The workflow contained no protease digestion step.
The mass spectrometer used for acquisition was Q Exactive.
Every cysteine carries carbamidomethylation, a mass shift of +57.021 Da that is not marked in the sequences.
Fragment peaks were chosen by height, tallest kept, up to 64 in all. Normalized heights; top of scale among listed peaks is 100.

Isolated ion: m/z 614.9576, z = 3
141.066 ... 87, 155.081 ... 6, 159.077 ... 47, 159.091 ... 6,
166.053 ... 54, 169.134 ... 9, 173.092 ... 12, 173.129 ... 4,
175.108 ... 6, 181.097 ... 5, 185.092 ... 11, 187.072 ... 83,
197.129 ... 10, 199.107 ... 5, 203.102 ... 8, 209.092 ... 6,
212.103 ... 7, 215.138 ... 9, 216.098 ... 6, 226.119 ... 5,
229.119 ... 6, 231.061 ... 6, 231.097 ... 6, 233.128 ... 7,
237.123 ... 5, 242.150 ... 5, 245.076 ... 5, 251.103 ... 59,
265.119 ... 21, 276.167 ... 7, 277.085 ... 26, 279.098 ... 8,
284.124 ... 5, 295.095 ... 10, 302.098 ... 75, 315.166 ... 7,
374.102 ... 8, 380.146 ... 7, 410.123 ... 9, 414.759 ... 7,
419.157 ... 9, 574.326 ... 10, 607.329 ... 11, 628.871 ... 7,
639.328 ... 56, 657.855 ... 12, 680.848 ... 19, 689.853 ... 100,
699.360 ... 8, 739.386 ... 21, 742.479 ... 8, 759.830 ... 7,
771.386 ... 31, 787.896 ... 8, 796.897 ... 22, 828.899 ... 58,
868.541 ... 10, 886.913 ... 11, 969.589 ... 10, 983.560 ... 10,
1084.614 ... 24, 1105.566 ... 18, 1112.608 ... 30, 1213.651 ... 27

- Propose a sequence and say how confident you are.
  ADDYTTANARKLIDEM[Oxidation]
Probability correct: 0.99

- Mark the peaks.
  y12(2+) at 689.85, b2 at 187.07, b3 at 302.10, int DY-28 at 251.10, y14(2+) at 828.90, y11(2+) at 639.33, y1 at 166.05, a2 at 159.08, y13(2+) at 771.39, y10-64 at 1112.61, y11-64 at 1213.65, y2-18 at 277.09, y14-64(2+) at 796.90, int YT at 265.12, y13-64(2+) at 739.39, y12-18(2+) at 680.85, y9 at 1105.57, y12-64(2+) at 657.86, int TA at 173.09, y11-64(2+) at 607.33, int TT-18 at 185.09, y2 at 295.10, y3 at 410.12, int DY at 279.10, int TT at 203.10, int DYT at 380.15, int ID at 229.12, int TT-28 at 175.11, y2-64 at 231.10, int TA-18 at 155.08, int DD at 231.06, int DE at 245.08, int YT-28 at 237.12

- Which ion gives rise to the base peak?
  m/z 689.853 is due to y12(2+), that is, the last 12 residues (TTANARKLIDEM), charge 2+.

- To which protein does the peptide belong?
  Protein XRP2 (Rp2, Q9EPK2, Mus musculus), residues 239 to 254.

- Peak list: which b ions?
  b2 and b3.

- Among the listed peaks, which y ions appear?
  y1, y2, y3, y9, y11, y12, y13 and y14.